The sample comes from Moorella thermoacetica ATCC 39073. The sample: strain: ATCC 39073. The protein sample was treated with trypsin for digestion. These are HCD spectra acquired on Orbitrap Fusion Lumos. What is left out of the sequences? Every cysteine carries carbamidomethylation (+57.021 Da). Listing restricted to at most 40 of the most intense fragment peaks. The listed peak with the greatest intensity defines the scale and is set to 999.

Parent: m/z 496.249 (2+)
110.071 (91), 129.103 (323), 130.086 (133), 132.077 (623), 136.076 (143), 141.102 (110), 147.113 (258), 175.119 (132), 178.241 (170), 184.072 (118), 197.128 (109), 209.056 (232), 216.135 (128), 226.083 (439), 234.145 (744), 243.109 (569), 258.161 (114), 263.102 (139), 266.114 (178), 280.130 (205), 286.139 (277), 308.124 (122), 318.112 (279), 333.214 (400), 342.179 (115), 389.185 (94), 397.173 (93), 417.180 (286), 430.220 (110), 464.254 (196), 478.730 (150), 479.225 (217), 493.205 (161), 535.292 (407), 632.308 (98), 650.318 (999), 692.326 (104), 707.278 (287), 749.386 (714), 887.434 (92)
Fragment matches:
129.103  y1-H2O+
130.086  y1-NH3+
147.113  y1+
216.135  y2-H2O+
226.083  b2-NH3+
234.145  y2+
243.109  b2+
286.139  internal VDA
318.112  internal DAM
333.214  y3+
342.179  b3+
389.185  internal AMVS
417.180  internal VDAM
430.220  y8-H2O++
464.254  y4+
535.292  y5+
632.308  y6-H2O+
650.318  y6+
749.386  y7+
Possible peptides:
- NQVDAMVSK: 99%
Elemental formula: C40H70N12O15S
Calculated mass: 990.4804 Da
Matched intensity: 65%
Bonds covered: 7 of 8
Stretches of unproven order: N1-Q2